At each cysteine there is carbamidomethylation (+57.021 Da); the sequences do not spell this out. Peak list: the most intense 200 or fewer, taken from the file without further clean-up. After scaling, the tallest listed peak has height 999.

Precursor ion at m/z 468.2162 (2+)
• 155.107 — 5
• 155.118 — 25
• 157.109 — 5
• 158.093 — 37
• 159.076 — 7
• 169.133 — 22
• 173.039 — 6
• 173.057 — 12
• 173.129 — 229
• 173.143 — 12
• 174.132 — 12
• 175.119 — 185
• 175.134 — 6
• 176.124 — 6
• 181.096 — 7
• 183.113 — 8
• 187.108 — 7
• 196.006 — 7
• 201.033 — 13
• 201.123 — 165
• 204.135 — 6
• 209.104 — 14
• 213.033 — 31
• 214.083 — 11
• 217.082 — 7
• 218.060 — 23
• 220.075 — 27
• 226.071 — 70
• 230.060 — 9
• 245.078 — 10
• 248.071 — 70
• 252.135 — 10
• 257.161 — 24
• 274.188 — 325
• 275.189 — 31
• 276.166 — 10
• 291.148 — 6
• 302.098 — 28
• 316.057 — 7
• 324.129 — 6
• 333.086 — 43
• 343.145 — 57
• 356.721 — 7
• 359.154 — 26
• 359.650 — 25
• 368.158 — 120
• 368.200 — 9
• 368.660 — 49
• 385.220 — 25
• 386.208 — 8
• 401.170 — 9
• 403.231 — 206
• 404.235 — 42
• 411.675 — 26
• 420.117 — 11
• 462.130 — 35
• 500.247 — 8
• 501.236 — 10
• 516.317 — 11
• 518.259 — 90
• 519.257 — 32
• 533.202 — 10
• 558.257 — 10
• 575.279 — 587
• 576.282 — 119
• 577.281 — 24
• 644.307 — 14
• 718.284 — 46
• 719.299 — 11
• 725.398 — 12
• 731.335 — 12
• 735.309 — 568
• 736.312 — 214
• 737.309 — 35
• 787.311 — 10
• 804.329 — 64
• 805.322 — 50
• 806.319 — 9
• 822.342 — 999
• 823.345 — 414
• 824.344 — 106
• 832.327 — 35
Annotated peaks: 175.119 is y1 +R | 274.188 is y2 +V | 403.231 is y3 +E | 518.259 is y4 +D | 575.279 is y5 +G | 735.309 is y6 +C | 368.158 is y6^2 | 822.342 is y7 +S | 411.675 is y7^2 | 201.123 is b2 +IS | 533.202 is b5 +CGD | 157.109 is y1-H2O | 158.093 is y1-NH3 | 257.161 is y2-NH3 | 385.220 is y3-H2O | 386.208 is y3-NH3 | 500.247 is y4-H2O | 558.257 is y5-NH3 | 718.284 is y6-NH3 | 359.154 is y6-H2O^2 | 804.329 is y7-H2O | 805.322 is y7-NH3 | 183.113 is b2-H2O | 343.145 is b3-H2O | 173.129 is a2 | 173.057 is GD internal | 217.082 is DE-CO internal | 218.060 is CG internal | 220.075 is SC-CO internal | 230.060 is SC-H2O internal | 245.078 is DE internal | 248.071 is SC internal | 302.098 is GDE internal | 333.086 is CGD internal | 401.170 is GDEV internal | 420.117 is SCGD internal | 462.130 is CGDE internal | 174.132 is a2 13C | 176.124 is y1 13C | 275.189 is y2 13C | 368.660 is y6^2 13C | 404.235 is y3 13C | 576.282 is y5 13C | 577.281 is y5 13C2 | 736.312 is y6 13C | 737.309 is y6 13C2 | 806.319 is y7-NH3 13C | 823.345 is y7 13C | 824.344 is y7 13C2
Proposed peptide: ISCGDEVR
Chance of being right: 99%
Formula: C36H62N12O15S; Calculated monoisotopic mass: 934.4178 Da; Bond coverage: 7 of 7; Source protein: Thioesterase family protein (SPO1457, Q5LTF7); Taxon: Ruegeria pomeroyi; Order taken from the database: none

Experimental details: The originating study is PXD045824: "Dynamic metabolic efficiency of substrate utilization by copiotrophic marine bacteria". The study's record names Alteromonas macleodii and Ruegeria pomeroyi DSS-3. Two copiotrophic marine bacteria, Ruegeria pomeroyi DSS-3 and Alteromonas macleodii MIT1002, were grown in batch culture on glucose, acetate, or both at equal carbon equivalents. Growth, uptake, respiration and gene and protein expression were followed through the growth cycle to understand determinants of bacterial growth and carbon use efficiency. Proteomes of biological triplicates were measured by label-free LC-MS/MS. The sample: strain: DSS-3; material: cells; medium: acetate. Enzyme: trypsin. Instrument | Orbitrap Fusion.